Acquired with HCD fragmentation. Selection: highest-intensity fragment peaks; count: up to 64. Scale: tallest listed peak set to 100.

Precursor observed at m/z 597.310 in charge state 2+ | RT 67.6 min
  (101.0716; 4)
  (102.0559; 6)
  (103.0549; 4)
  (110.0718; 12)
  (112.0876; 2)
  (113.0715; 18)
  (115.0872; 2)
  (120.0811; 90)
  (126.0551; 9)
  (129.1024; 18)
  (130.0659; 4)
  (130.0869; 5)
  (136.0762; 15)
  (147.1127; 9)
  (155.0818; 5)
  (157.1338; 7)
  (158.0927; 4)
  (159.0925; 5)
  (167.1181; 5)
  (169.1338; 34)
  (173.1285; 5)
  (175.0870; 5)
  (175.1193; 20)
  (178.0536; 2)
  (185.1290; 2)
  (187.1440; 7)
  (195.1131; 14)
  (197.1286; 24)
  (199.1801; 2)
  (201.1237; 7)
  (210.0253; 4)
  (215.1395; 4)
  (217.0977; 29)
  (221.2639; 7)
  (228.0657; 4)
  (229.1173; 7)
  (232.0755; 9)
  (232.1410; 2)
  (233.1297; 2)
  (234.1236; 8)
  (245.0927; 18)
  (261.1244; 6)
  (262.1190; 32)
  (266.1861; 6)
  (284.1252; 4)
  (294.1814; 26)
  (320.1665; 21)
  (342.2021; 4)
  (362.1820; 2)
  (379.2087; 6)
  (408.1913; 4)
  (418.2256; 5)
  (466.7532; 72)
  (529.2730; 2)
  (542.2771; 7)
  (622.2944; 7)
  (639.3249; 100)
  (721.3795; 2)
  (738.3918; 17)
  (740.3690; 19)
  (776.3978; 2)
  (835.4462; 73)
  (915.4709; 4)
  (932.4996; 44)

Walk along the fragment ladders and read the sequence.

The 2+ precursor at m/z 597.310 corresponds to a neutral mass of 1192.605 Da.

The y-ion series, read from the C-terminus, with a start of 19.018 (water plus a proton):
y1 175.1193: +156.1015 = R
y2 232.1410: +57.0217 = G
y3 379.2087: +147.0677 = F
y4 542.2771: +163.0684 = Y
y5 639.3249: +97.0478 = P
y6 738.3918: +99.0669 = V
y7 835.4462: +97.0544 = P
y8 932.4996: +97.0534 = P
From the last y ion to the whole peptide (MH+): 261.11 = a gap that could be F + N

So far the sequence reads <gap 261.11>PPVPYFGR, with masses in place of the unread parts.

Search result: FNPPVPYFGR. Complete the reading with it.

FN accounts for the 261.11 gap (calc. 261.111).
The whole peptide comes to 1192.603 Da, against 1192.605 measured.

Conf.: near certain
Peak annotations: 175.12: y1, 232.14: y2, 379.21: y3, 542.28: y4, 639.32: y5, 320.17: y5++, 738.39: y6, 835.45: y7, 418.23: y7++, 932.50: y8, 466.75: y8++, 262.12: b2, 158.09: y1-NH3, 362.18: y3-NH3, 622.29: y5-NH3, 915.47: y8-NH3, 245.09: b2-NH3, 234.12: a2, 167.12: internal PP-CO, 169.13: internal PV-CO, 195.11: internal PP, 197.13: internal PV, 233.13: internal PY-CO, 261.12: internal PY, 294.18: internal PPV, 408.19: internal PYF, 112.09: R-NH3 immonium, 120.08: F immonium, 136.08: Y immonium